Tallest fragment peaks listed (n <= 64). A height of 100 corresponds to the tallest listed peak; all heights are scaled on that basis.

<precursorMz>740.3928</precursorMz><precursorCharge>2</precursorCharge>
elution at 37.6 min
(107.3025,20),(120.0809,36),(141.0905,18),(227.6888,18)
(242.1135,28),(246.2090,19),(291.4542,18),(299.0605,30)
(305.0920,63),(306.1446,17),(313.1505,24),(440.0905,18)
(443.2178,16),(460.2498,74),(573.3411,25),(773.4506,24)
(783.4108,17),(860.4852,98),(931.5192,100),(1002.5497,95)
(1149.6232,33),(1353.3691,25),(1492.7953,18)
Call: ATSAFAASTVLPSTR, near certain
Molecular formula: C64H106N18O22; Monoisotopic mass: 1478.7729 Da; Precursor mass error: -1.3 ppm; Backbone bonds with an ion: 7 of 14; Source protein: Uncharacterized protein (SMACR_08016, A0A8S8ZWG8); Organism: Sordaria macrospora; Observed mass: 1478.771 Da; Residues the ladder does not order: A1-A4, T9-V10, P12-R15
Peak assignments: 460.25: y4, 573.34: y5, 773.45: y7, 860.49: y8, 931.52: y9, 1002.55: y10, 1149.62: y11, 242.11: b3-H2O, 313.15: b4-H2O, 306.14: internal SAF, 120.08: Imm-F

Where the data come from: The sample analysed here came from Sordaria macrospora. The sample: genotype: wild type; medium: SWG medium. Protease for the digest: trypsin. The instrument in this experiment was Q Exactive HF; ions were fragmented by HCD.